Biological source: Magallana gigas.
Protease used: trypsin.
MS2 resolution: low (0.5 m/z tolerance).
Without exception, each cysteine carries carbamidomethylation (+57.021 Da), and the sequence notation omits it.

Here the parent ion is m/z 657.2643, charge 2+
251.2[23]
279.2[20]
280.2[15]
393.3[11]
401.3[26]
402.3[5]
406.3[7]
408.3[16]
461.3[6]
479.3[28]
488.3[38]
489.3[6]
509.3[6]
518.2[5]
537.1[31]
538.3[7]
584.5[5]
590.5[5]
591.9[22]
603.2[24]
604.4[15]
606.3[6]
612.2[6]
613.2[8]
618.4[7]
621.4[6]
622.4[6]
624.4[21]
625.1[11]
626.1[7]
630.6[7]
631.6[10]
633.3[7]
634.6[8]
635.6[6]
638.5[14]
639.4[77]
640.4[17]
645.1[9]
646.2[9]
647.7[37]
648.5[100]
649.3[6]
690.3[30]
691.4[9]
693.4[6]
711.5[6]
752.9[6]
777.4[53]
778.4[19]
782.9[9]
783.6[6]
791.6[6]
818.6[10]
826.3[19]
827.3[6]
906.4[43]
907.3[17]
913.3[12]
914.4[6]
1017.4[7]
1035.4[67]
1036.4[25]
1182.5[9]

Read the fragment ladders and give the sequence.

The precursor has m/z 657.2643 and charge 2+, which gives a neutral mass of 1312.514 Da.

y series, read from the C-terminus, beginning at water plus a proton (19.018):
y? 401.3: +382.3 = unidentified residues
y? 488.3: +87.0 = S
y? 603.2: +114.9 = D
y? 690.3: +87.1 = S
y? 777.4: +87.1 = S
y? 906.4: +129.0 = E
y? 1035.4: +129.0 = E
y? 1182.5: +147.1 = F
Step from the final y ion to the whole peptide (MH+): 131.0 = M

b series, N-terminal end first, starting from the mass of a proton (1.007):
b2 279.2: +278.2 = a gap that may be D + Y, or F + M, or M + M(+15.99) (this step gives no order)
b3 408.3: +129.1 = E
b4 537.1: +128.8 = E
b5 624.4: +87.3 = S
b7 826.3: +201.9 = a gap that may be A + M, or D + S, or T + T (this step gives no order)
b8 913.3: +87.0 = S
Gap between the last b ion and the whole peptide (MH+, less water): 382.2 = unidentified residues

So far the sequence reads MFEESSDS<382.3>, with masses in place of the unread parts.

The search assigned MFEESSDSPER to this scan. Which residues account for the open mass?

PER accounts for the 382.3 gap (calc. 382.196).
Calculated mass 1312.524 Da; observed 1312.514 Da.

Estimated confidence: 0.90
Fragment ions:
* 251.2 = a2
* 279.2 = b2
* 401.3 = y3
* 402.3 = y3 isotope
* 408.3 = b3
* 488.3 = y4
* 489.3 = y4 isotope
* 509.3 = a4
* 518.2 = y9^2
* 537.1 = b4
* 538.3 = b4 isotope
* 591.9 = y10^2
* 603.2 = y5
* 606.3 = b5-H2O
* 624.4 = b5
* 648.5 = precursor-H2O^2
* 690.3 = y6
* 691.4 = y6 isotope
* 693.4 = b6-H2O
* 777.4 = y7
* 778.4 = y7 isotope
* 826.3 = b7
* 827.3 = b7 isotope
* 906.4 = y8
* 907.3 = y8 isotope
* 913.3 = b8
* 914.4 = b8 isotope
* 1017.4 = y9-H2O
* 1035.4 = y9
* 1036.4 = y9 isotope
* 1182.5 = y10